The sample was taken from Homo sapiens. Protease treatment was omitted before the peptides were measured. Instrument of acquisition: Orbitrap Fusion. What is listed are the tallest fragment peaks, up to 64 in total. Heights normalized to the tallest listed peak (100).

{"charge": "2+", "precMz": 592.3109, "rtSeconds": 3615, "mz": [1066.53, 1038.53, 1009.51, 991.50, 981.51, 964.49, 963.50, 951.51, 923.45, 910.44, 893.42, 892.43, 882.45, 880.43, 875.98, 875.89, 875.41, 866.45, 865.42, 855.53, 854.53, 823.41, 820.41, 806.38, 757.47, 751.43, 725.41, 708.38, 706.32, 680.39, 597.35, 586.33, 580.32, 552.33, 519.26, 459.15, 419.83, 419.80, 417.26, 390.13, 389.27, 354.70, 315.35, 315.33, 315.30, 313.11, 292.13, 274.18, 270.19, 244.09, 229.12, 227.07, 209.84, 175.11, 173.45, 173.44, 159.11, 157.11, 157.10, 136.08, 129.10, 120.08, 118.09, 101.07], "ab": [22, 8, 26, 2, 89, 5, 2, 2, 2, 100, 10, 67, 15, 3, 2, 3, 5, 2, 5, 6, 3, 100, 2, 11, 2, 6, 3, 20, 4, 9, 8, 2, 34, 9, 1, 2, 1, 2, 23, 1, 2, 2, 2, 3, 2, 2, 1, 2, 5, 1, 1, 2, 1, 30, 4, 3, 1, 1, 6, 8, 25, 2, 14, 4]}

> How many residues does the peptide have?
10 residues long.

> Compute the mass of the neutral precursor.
A neutral mass of 1182.607 Da follows from (m/z − 1.00728) × 2.

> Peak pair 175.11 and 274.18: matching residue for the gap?
Between the peaks lies a gap of 99.07, matching valine (V), for which the residue mass is 99.07.

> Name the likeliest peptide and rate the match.
RIFYQDSVGV (0.99)

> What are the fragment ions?
101.07 -> immonium Q, 118.09 -> y1, 120.08 -> immonium F, 136.08 -> immonium Y, 157.10 -> y2-18, 175.11 -> y2, 244.09 -> internal-QD, 270.19 -> b2, 274.18 -> y3, 292.13 -> internal-YQ, 354.70 -> b5^2, 389.27 -> a3, 417.26 -> b3, 552.33 -> a4, 580.32 -> b4, 680.39 -> a5, 708.38 -> b5, 806.38 -> b6-17, 823.41 -> b6, 882.45 -> a7, 892.43 -> b7-18, 893.42 -> b7-17, 910.44 -> b7, 981.51 -> a8, 991.50 -> b8-18, 1009.51 -> b8, 1038.53 -> a9, 1066.53 -> b9